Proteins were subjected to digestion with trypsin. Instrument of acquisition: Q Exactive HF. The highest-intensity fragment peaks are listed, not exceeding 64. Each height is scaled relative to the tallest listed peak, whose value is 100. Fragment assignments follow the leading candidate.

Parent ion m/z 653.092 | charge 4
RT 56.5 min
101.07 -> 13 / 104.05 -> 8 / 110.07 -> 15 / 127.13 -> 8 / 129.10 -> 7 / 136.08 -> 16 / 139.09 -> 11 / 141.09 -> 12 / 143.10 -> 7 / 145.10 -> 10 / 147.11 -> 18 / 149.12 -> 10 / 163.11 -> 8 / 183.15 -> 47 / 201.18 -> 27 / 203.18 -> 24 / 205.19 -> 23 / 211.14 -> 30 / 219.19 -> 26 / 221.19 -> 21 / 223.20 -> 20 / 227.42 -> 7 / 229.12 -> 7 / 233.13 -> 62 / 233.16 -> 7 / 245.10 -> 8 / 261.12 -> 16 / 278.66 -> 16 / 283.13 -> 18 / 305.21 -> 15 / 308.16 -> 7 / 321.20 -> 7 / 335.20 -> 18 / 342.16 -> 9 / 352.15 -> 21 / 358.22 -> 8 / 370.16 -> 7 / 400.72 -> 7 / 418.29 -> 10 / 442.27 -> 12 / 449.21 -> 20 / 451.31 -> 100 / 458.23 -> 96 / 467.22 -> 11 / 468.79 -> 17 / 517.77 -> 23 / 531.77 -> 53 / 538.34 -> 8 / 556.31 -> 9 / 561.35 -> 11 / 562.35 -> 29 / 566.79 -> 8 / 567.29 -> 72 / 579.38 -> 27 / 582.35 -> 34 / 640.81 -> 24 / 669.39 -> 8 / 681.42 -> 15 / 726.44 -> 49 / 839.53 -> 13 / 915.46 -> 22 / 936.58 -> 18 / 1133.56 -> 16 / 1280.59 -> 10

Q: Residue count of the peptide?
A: Number of residues: 16.

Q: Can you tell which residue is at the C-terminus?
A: K (lysine).

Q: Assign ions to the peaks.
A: 451.31 = y1 +K(itraq8); 582.35 = y2 +M; 681.42 = y3 +V; 442.27 = b1 +(itraq8)-H; 556.31 = b2 +N; 278.66 = b2²⁺; 669.39 = b3 +I; 335.20 = b3²⁺; 400.72 = b4²⁺ +M; 915.46 = b5 +D; 458.23 = b5²⁺; 531.77 = b6²⁺ +F; 1133.56 = b7 +A; 567.29 = b7²⁺; 1280.59 = b8 +M(ox); 640.81 = b8²⁺; 233.13 = int(PY-CO); 261.12 = int(PY); 101.07 = Q immonium; 104.05 = M immonium; 110.07 = H immonium; 136.08 = Y immonium; 305.21 = tag ion

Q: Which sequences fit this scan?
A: (itraq8)-HNIMDFAM(ox)PYFIQVMK(itraq8)
ID confidence: 0.99

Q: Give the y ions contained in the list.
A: y1, y2 and y3.

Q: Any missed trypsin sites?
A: There are none.

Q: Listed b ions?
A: b1, b2, b3, b4, b5, b6, b7 and b8.

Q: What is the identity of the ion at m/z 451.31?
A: The annotation at m/z 451.31 is y1, which stands for the last residue (K), charge 1+.